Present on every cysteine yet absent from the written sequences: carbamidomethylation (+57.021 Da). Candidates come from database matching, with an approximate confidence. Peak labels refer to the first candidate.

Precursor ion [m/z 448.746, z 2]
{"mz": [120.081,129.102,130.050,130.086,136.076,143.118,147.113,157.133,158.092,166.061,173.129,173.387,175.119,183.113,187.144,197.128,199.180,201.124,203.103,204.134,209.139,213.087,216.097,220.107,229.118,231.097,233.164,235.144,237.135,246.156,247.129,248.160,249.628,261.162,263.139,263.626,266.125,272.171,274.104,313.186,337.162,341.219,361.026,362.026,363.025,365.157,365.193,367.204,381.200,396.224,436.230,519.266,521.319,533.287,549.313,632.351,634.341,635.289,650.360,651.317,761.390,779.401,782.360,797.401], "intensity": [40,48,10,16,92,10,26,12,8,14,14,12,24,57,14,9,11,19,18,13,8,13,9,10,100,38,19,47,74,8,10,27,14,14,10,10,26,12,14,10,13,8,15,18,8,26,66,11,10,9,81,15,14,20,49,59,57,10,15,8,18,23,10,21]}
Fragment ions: y2 at 247.129; b2 at 237.135; b3 at 365.193; b4 at 436.230; b5 at 549.313; b6 at 650.360; b7 at 779.401; y2-H2O at 229.118; b6-H2O at 632.351; b7-H2O at 761.390; b7-H2O^2 at 381.200; a2 at 209.139; a5 at 521.319; QAL internal at 313.186; HQA internal at 337.162
Potential peptides:
1) VHQALTEV	very strong
Mods: none; Monoisotopic mass: 895.4763 Da; Matched intensity: 36%; Backbone bonds with an ion: 6 of 7; Precursor neutral mass: 895.477 Da; Specificity: one end was not made by the enzyme; Residues whose order the peaks leave open: V1-H2

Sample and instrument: The sample: organism: human gut microbiota; material: fecal microbes (stool). Protease: trypsin. Instrument: Orbitrap Fusion (fragmentation by HCD).